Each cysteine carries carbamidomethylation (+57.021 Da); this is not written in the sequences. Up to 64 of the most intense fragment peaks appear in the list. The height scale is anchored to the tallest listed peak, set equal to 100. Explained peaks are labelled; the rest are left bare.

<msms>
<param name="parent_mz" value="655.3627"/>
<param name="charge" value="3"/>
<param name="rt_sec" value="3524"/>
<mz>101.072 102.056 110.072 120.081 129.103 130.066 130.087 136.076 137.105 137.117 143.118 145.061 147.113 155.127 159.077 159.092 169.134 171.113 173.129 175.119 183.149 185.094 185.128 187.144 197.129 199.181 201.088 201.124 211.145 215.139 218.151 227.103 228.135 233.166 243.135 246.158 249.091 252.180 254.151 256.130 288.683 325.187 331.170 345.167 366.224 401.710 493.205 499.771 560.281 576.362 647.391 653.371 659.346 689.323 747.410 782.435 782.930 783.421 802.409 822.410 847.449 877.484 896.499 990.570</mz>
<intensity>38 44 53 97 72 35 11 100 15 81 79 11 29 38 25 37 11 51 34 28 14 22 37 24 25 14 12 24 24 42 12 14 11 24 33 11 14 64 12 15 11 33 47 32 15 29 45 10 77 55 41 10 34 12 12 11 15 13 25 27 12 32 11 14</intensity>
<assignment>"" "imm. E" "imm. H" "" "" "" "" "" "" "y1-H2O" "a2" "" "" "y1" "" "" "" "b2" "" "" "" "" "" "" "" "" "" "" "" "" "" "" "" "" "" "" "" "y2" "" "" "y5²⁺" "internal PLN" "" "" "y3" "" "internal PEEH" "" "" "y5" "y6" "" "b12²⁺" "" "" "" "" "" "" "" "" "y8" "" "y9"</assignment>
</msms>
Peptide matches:
* VAPEEHPTLLTEAPLNPK[Label:13C(6)15N(2)] (prob. 0.85)
PTMs: a heavy SILAC label on K18
Precursor mass error: +8.0 ppm
Backbone bonds with an ion: 8 of 17
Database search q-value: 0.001
Measured neutral mass: 1963.066 Da
Stretches of unproven order: V1-A2, P3-L9, T11-E12, P14-L15

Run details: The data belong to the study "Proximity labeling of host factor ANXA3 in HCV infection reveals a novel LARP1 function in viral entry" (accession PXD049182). The study looks for host proteins near annexin A3 (ANXA3) in hepatitis C virus-infected hepatoma cells, using BioID2 proximity labeling with SILAC quantification. ANXA3-BioID2 or BioID2-only cells, HCV-infected or uninfected, were biotin-labeled. Sample conditions: organism: Homo sapiens; hepatitis C virus; strain: Huh7.5; material: cell lysate streptavidin pull-down; extract: biotinylated proteins, streptavidin enrichment, in-gel trypsin digest. The proteins had been digested by trypsin. Mass spectrometer Q Exactive, fragmentation HCD.